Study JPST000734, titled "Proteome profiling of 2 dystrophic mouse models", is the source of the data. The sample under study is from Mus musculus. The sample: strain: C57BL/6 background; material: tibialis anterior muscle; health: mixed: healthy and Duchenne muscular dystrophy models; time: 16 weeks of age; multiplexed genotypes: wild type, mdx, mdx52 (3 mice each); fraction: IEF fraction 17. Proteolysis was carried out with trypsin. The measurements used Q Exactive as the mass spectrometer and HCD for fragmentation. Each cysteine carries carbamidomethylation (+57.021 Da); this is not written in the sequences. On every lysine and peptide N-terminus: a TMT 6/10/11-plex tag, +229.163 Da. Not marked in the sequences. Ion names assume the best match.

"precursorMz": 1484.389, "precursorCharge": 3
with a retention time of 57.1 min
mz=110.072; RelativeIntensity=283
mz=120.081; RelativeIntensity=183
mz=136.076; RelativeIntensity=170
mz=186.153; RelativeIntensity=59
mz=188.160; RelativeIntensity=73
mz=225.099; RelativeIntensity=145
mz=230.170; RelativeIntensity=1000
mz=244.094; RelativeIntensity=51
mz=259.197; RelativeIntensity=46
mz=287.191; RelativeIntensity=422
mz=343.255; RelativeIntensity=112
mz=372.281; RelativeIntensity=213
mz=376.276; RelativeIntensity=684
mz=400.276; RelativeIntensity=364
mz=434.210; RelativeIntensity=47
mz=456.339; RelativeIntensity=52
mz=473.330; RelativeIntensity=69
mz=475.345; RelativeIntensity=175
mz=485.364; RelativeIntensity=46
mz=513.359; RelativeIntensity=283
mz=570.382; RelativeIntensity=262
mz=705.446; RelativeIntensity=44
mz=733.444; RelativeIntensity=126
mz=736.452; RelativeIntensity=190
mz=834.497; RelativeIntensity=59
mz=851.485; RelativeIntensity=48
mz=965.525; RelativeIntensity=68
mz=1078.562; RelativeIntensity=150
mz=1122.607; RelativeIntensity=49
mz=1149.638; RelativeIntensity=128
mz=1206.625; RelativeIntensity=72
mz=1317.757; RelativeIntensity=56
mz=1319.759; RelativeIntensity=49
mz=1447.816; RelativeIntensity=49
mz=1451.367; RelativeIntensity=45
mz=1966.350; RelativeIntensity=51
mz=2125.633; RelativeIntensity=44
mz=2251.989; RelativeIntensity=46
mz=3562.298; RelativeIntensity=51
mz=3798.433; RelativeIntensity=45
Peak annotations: 376.276: y1 +K; 475.345: y2 +V; 736.452: y4 +NF; 851.485: y5 +D; 965.525: y6 +N; 1149.638: y8 +AL; 1319.759: y10 +GI; 1447.816: y12 +GA; 343.255: b1 +I; 456.339: b2 +L; 513.359: b3 +G; 485.364: a3; 225.099: internal-SH; 244.094: internal-DQ; 110.072: imm. H; 120.081: imm. F; 136.076: imm. Y; 230.170: cleaved tag
Candidates, best first:
1) ILGYTEDQVVSCDFNSNSHSSTFDAGAGIALNDNFVK (90%)
Modifications: only the fixed ones; Chemical formula: C188[13C]8H298N48[15N]2O66S; Intensity explained: 61%; Bond coverage: 11 of 36; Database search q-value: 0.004; Observed mass: 4450.145 Da; Residues the ladder does not order: Y4-A25, G26-A27, G28-I29, A30-L31, N34-F35